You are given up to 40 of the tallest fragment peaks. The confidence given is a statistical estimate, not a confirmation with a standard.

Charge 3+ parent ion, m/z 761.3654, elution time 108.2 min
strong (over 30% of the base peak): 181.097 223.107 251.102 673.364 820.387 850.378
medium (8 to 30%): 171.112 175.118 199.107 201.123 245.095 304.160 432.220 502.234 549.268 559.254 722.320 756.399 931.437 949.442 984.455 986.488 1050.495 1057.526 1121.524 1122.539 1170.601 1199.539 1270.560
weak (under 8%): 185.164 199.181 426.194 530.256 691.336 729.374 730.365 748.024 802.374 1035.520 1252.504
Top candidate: M[Oxidation]PSAVGYQPTLATEM[Oxidation]GALQER
ID confidence: 65%
Other possibilities: MP[Oxidation]SAVGYQPTLATEM[Oxidation]GALQER (prob. 5%); another sequence or form (prob. 30%)
Same sequence; the site is what is uncertain.
Observed mass: 2281.074 Da
Marked peaks under the best match: y6 (673.364), b8 (850.378), b2-CH4SO (181.097), b7 (722.320), y9-CH4SO (986.488), y1 (175.118), y9 (1050.495), y7-CH4SO (756.399), b6 (559.254), b5 (502.234), y3 (432.220), y8 (949.442), y2 (304.160), y10-CH4SO (1057.526), internal PT (199.107), y10 (1121.524), internal AV (171.112), b2 (245.095), y8-H2O (931.437)

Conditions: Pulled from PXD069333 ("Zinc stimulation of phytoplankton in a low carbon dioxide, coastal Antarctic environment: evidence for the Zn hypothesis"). Experimental condition: organism: marine phytoplankton community (marine metagenome); material: seawater particulate biomass on GFF filter; setting: coastal Antarctic surface ocean, shipboard incubation; treatment: unamended control. Protease for the digest: trypsin. Run on Orbitrap Fusion.